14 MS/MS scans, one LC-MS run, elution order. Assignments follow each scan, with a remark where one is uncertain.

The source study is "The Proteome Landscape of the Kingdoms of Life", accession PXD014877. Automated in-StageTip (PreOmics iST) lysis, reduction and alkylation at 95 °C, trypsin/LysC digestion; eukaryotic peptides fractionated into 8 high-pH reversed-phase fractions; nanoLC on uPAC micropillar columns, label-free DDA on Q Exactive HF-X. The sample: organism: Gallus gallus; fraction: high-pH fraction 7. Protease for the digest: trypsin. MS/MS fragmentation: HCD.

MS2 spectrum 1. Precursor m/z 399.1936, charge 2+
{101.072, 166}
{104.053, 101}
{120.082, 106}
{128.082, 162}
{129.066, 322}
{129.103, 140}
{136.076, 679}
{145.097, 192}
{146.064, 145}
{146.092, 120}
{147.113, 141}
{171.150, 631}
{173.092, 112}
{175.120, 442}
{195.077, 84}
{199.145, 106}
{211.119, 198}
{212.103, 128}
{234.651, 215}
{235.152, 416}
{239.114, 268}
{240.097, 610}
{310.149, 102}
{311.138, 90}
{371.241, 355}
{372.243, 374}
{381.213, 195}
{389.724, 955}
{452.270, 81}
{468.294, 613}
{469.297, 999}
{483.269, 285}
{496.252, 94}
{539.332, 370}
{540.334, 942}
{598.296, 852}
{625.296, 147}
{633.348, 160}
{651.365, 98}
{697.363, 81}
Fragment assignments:
  175.120 y1 +R
  496.252 y4 +FSS
  625.296 y5 +E
  173.092 b2 +TA
  145.097 a2
  120.082 F immonium
Peptide: TAEFSSR
Match confidence: 0.35
Next best: TAYESAR, probability 0.05
Precursor neutral mass: 796.373 Da

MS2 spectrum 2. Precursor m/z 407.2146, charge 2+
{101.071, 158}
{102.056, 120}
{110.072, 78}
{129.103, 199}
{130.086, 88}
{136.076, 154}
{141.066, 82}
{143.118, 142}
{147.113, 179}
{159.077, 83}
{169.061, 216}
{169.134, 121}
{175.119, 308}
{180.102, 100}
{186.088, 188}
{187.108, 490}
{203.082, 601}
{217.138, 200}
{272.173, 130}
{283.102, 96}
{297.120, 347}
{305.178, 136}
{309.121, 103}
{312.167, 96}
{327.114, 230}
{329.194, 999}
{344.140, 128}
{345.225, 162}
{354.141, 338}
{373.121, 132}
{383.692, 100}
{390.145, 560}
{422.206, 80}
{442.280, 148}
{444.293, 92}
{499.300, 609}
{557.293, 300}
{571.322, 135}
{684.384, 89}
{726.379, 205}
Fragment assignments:
  175.119 y1 +R
  272.173 y2 +P
  329.194 y3 +G
  442.280 y4 +I
  499.300 y5 +G
  684.384 y7 +GQ
  312.167 y3-NH3
  169.061 b2-H2O
  297.120 b3-H2O
  354.141 b4-H2O
  102.056 a1
  159.077 a2
  101.071 Q immonium
Peptide: EGQGIGPR
Match confidence: 0.99
Theoretical neutral mass: 812.4141 Da
Precursor neutral mass: 812.415 Da

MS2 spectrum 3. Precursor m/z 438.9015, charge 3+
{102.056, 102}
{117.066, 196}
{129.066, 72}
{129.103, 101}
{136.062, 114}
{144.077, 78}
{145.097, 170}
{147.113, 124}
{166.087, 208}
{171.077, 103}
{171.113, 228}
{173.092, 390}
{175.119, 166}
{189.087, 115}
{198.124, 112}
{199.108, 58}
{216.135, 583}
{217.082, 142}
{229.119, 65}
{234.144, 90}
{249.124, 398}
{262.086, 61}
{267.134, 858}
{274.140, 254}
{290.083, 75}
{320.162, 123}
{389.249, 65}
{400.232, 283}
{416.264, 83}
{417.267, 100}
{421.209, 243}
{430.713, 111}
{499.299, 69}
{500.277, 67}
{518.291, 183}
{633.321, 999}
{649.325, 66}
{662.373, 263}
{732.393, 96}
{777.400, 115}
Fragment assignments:
  175.119 y1 +R
  400.232 y4 +GAP
  499.299 y5 +V
  500.277 b4
  102.056 E immonium
Peptide: KLEEGQEVGAPR selected as M+2
Match confidence: 0.75
Precursor neutral mass: 1313.683 Da (M+2 peak)

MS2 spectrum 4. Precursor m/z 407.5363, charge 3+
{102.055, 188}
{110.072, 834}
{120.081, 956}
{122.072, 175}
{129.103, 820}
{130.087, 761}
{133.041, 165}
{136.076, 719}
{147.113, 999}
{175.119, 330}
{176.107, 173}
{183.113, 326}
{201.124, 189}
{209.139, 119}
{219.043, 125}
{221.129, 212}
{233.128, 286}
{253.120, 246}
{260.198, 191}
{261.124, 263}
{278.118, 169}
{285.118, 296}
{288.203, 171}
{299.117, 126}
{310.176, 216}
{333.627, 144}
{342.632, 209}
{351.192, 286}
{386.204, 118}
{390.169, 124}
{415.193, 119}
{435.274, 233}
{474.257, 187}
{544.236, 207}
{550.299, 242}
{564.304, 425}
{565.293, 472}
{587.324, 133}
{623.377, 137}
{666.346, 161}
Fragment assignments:
  147.113 y1 +K
  260.198 y2 +L
  623.377 y5 +SLY
  129.103 y1-H2O
  130.087 y1-NH3
  136.076 Y immonium
Peptide: M[+15.9949]ATGGYSLYLK selected as M+1
Match confidence: 0.50
Precursor neutral mass: 1219.587 Da (M+1 peak)

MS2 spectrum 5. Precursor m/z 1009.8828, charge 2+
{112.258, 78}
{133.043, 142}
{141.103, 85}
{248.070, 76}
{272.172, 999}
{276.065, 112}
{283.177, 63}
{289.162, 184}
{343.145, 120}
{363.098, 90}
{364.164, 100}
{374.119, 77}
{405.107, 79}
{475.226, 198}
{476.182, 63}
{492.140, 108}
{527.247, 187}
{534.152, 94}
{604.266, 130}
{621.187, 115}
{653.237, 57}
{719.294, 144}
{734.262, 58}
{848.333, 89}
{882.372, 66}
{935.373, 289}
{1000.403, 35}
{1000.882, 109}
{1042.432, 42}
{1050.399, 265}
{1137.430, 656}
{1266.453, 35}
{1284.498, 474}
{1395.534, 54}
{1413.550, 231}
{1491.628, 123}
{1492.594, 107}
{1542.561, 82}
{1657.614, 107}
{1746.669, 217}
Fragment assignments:
  289.162 y3 +GGR
  475.226 y5 +GE
  604.266 y6 +E
  719.294 y7 +D
  848.333 y8 +E
  935.373 y9 +S
  1050.399 y10 +D
  1137.430 y11 +S
  1284.498 y12 +F
  1413.550 y13 +E
  1657.614 y15 +DE
  476.182 b4
  734.262 b6 +EE
  1395.534 y13-H2O
  343.145 b3-H2O
  1000.882 parent-NH3²⁺
  248.070 SC[+57.0215] internal
  276.065 C[+57.0215]D internal
  363.098 SC[+57.0215]D internal
  374.119 DEE internal
  405.107 C[+57.0215]DE internal
  492.140 SC[+57.0215]DE internal
  534.152 C[+57.0215]DEE internal
  133.043 C(cam) immonium
Peptide: ISC[+57.0215]DEEFSDSEDEGEGGR selected as M+1
Match confidence: 0.99
Theoretical neutral mass: 2016.7491 Da
Protein match: Histone deacetylase 1 (HDAC1, P56517)
Protein positions: 414-431
Precursor neutral mass: 2017.751 Da (M+1 peak)

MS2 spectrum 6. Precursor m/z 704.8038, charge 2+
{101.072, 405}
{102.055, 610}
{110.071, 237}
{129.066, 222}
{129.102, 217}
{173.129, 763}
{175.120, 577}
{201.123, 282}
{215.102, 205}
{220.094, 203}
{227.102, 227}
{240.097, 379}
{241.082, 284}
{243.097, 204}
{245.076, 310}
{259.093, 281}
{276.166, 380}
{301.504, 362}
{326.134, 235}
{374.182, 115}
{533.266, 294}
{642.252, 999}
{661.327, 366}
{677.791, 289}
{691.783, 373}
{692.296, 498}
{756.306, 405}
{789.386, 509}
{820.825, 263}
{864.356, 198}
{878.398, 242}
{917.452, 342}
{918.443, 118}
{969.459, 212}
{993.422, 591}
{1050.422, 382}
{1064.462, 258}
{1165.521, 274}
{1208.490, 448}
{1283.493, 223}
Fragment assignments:
  175.120 y1 +R
  864.356 y7
  1050.422 y9 +GE
  1208.490 y11 +SA
  201.123 b2 +SI
  173.129 a2
  102.055 E immonium
Peptide: SISAGENDMDVDR
Match confidence: 0.75
Precursor neutral mass: 1407.593 Da

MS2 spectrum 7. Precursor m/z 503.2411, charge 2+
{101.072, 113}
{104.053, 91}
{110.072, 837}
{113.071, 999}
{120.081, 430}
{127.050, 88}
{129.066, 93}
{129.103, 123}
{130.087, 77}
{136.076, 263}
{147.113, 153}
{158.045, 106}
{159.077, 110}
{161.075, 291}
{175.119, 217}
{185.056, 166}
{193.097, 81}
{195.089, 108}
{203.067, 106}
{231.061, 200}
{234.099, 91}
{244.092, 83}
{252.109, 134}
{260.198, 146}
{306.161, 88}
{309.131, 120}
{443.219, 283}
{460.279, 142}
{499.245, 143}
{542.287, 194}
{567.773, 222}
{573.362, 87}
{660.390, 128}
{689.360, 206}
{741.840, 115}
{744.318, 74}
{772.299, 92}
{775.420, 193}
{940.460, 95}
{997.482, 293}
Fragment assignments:
  147.113 y1 +K
  260.198 y2 +I
  460.279 y4 +AE
  573.362 y5 +L
  660.390 y6 +S
  775.420 y7 +D
  231.061 b2 +N[+0.9840]D
  129.103 y1-H2O
  130.087 y1-NH3
  203.067 a2
Peptide: N[+0.9840]DDSLAEIK
Match confidence: 0.95
Theoretical neutral mass: 1004.4662 Da
Precursor neutral mass: 1004.468 Da

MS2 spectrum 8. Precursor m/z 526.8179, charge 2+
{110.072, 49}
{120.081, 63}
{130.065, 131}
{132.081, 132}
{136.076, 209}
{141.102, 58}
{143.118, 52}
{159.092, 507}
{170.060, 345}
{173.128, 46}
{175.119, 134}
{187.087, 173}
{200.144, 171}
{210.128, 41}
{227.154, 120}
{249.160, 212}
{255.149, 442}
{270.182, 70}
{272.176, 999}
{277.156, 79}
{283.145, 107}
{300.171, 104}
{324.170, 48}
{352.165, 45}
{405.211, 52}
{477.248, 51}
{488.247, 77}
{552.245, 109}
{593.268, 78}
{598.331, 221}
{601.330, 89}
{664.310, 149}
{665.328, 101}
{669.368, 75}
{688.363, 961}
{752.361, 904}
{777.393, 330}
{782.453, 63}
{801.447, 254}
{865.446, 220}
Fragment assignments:
  175.119 y1 +R
  272.176 y2 +P
  598.331 y6
  669.368 y7 +A
  782.453 y8 +L
  270.182 b3 +GLV
  143.118 a2
Peptide: GLVLAPAGTPR selected as M+1
Match confidence: 0.99
Theoretical neutral mass: 1050.6186 Da
Precursor neutral mass: 1051.621 Da (M+1 peak)

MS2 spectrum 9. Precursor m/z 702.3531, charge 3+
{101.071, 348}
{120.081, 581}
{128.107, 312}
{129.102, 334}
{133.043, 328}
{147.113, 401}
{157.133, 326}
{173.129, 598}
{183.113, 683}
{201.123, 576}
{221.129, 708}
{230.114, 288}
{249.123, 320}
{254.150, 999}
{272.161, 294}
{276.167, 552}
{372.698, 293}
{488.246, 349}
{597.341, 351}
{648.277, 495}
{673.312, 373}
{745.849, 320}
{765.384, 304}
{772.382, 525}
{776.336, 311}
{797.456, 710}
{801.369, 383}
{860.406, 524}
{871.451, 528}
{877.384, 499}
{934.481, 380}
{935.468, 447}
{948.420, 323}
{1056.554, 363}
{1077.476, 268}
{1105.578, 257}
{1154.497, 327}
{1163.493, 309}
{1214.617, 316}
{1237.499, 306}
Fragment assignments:
  147.113 y1 +K
  597.341 y5
  797.456 y7 +SI
  1056.554 y9 +C[+57.0215]V
  1214.617 y11 +SA
  745.849 y13²⁺ +M[+15.9949]E
  860.406 y15²⁺ +TQ
  201.123 b2 +VT
  272.161 b3 +A
  129.102 y1-H2O
  801.369 y14-NH3²⁺
  183.113 b2-H2O
  254.150 b3-H2O
  173.129 a2
  101.071 Q immonium
  133.043 C(cam) immonium
Peptide: VTALTQM[+15.9949]ESAC[+57.0215]VSIHEALK selected as M+1
Match confidence: 0.99
Theoretical neutral mass: 2103.0340 Da
Precursor neutral mass: 2104.037 Da (M+1 peak)

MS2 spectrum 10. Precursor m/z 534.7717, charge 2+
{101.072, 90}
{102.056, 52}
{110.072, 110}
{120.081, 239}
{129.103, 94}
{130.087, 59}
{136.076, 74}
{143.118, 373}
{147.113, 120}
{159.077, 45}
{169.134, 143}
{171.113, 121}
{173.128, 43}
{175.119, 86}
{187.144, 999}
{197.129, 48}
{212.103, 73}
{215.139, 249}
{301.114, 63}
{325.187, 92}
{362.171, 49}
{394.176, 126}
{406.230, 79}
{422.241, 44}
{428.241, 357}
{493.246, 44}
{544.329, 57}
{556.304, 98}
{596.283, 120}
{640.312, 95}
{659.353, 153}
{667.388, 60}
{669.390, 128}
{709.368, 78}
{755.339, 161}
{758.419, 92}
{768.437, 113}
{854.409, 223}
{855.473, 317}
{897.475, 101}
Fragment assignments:
  147.113 y1 +K
  394.176 y3 +C[+57.0215]S
  493.246 y4 +V
  640.312 y5 +F
  755.339 y6 +D
  854.409 y7 +V
  215.139 b2 +TL
  129.103 y1-H2O
  130.087 y1-NH3
  197.129 b2-H2O
  187.144 a2
  362.171 VDF internal
  120.081 F immonium
Peptide: TLVDFVC[+57.0215]SK
Match confidence: 0.99
Theoretical neutral mass: 1067.5321 Da
Precursor neutral mass: 1067.529 Da

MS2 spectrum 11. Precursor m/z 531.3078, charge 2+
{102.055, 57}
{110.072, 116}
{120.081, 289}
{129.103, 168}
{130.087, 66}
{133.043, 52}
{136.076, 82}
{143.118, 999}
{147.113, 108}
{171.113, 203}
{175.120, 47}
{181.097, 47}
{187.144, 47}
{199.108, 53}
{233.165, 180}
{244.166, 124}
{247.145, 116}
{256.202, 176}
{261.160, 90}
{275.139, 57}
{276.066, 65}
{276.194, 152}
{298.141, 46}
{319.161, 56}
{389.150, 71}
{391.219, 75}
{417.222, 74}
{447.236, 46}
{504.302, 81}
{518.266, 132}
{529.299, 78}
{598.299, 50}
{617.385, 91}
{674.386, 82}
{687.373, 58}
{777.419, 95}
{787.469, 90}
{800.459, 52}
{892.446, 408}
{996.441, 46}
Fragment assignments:
  147.113 y1 +K
  319.161 y3 +DG
  529.299 y5 +PI
  687.373 y7 +GT
  800.459 y8 +I
  261.160 b2 +LF
  129.103 y1-H2O
  130.087 y1-NH3
  233.165 a2
  120.081 F immonium
Peptide: LFIGTPIDGK selected as M+1
Match confidence: 0.85
Theoretical neutral mass: 1059.5964 Da
Precursor neutral mass: 1060.601 Da (M+1 peak)

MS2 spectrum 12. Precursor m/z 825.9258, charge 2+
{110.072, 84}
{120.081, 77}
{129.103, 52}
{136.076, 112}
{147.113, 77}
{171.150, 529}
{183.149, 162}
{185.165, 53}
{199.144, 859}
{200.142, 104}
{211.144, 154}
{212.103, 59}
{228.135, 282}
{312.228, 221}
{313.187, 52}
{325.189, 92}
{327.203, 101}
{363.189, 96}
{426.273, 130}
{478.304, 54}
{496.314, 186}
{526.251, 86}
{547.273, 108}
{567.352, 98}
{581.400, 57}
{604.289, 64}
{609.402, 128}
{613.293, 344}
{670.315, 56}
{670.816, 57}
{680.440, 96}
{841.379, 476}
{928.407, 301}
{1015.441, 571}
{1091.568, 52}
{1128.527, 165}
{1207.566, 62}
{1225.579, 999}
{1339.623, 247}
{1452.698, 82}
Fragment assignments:
  147.113 y1 +K
  363.189 y3 +SE
  526.251 y4 +Y
  841.379 y7 +PSM
  928.407 y8 +S
  1015.441 y9 +S
  1128.527 y10 +L
  1225.579 y11 +P
  613.293 y11²⁺
  1339.623 y12 +N
  670.315 y12²⁺
  1452.698 y13 +I
  199.144 b2 +VV
  312.228 b3 +I
  426.273 b4 +N
  129.103 y1-H2O
  1207.566 y11-H2O
  604.289 y11-H2O²⁺
  171.150 a2
  183.149 PL-CO internal
  200.142 IN-CO internal
  211.144 PL internal
  212.103 NP internal
  228.135 IN internal
  325.189 INP internal
  327.203 VIN internal
  136.076 Y immonium
  670.816 y12²⁺ M+1
Peptide: VVINPLSSPSMYSEK
Match confidence: 0.99
Theoretical neutral mass: 1649.8335 Da
Protein match: Myosin motor domain-containing protein (A0A8V1AK17)
Protein positions: 22-36
Precursor neutral mass: 1649.837 Da

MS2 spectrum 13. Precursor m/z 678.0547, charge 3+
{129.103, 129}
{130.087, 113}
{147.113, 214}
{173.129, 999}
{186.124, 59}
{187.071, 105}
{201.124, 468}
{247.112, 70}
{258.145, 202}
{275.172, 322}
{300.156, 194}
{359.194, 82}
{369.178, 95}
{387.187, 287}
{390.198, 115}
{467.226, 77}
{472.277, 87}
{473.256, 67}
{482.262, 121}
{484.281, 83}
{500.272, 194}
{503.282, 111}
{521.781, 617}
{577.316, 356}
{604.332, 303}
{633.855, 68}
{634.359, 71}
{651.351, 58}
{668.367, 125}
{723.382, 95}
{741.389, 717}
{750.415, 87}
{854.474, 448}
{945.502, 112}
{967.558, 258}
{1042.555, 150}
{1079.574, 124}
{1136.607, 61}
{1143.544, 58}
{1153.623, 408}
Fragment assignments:
  147.113 y1 +K
  129.103 y1-H2O
  130.087 y1-NH3
  201.124 y2-NH3
  668.367 y13-NH3²⁺
Peptide: PNRPSKPPPPPPPAVERAK
Match confidence: 0.30
Precursor neutral mass: 2031.142 Da

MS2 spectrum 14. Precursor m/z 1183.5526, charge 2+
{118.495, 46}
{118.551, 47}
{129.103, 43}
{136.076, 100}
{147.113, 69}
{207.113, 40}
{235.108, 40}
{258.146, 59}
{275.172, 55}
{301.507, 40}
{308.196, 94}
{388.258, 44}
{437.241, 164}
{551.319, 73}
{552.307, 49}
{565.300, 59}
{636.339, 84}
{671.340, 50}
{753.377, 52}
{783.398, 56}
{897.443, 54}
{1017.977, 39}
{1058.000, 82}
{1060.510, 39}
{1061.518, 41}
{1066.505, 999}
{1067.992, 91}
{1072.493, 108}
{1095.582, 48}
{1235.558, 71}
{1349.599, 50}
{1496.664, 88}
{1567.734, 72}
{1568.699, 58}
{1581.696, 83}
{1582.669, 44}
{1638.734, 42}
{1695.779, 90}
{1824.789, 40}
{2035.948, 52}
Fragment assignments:
  147.113 y1 +K
  275.172 y2 +Q
  388.258 y3 +L
  551.319 y4 +Y
  753.377 y6 +SD
  1072.493 y9 +GFN[+0.9840]
  1235.558 y10 +Y
  1349.599 y11 +N
  1496.664 y12 +F
  1638.734 y14 +AA
  1695.779 y15 +G
  1824.789 y16 +E
  1017.977 y18²⁺ +PL
  1066.505 y19²⁺ +P
  235.108 b2 +YA
  671.340 b6
  129.103 y1-H2O
  258.146 y2-NH3
  1058.000 y19-NH3²⁺
  207.113 a2
  308.196 PPL internal
  437.241 PPLE internal
  565.300 PPLEGA internal
  136.076 Y immonium
Peptide: YAPPLEGAAFNYGFN[+0.9840]SDYLQK
Match confidence: 0.95
Theoretical neutral mass: 2365.0903 Da
Protein match: Epoxide hydrolase 1 (EPHX1L, E1C7F4)
Protein positions: 100-120
Precursor neutral mass: 2365.091 Da